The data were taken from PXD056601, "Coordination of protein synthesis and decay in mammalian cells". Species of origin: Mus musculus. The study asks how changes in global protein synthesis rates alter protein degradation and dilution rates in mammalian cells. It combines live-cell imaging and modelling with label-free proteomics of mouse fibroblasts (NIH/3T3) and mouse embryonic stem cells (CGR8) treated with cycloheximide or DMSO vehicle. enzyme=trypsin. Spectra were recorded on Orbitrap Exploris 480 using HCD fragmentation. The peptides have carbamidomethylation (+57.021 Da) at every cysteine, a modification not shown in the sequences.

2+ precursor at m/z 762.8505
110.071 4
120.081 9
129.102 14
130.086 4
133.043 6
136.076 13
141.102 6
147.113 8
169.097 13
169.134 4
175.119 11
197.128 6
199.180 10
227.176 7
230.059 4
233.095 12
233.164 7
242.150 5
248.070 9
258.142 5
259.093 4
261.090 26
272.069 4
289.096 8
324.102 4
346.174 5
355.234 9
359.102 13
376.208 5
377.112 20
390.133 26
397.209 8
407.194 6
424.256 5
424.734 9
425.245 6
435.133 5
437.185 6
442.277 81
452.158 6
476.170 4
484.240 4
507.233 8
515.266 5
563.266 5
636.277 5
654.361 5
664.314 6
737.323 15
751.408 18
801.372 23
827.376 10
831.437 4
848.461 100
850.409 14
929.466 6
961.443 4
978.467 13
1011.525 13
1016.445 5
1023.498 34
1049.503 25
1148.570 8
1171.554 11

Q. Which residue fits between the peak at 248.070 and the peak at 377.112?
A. gap=129.042; residue=glutamate (E); residue mass=129.043

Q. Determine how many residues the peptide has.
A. Residues: 14.

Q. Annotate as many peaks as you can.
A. 175.119 -> y1 | 507.233 -> y5 | 636.277 -> y6 | 737.323 -> y7 | 850.409 -> y8 | 978.467 -> y9 | 1049.503 -> y10 | 1148.570 -> y11 | 248.070 -> b2 | 377.112 -> b3 | 961.443 -> y9-NH3 | 230.059 -> b2-H2O | 359.102 -> b3-H2O | 133.043 -> a1

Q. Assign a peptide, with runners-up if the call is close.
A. CSEVAQLTEGMSGR
Assignment confidence: probable, 90%
Alternatives: none

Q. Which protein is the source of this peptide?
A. ATPase family AAA domain-containing protein 3A (Atad3a, Q925I1), residues 514 to 527.

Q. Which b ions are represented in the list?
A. b2 and b3.

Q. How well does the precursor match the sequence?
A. Theoretical m/z = 762.8427, thus error = +10.2 ppm.

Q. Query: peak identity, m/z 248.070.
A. m/z 248.070 is identified as b2, representing the first 2 residues (CS), charge 1+.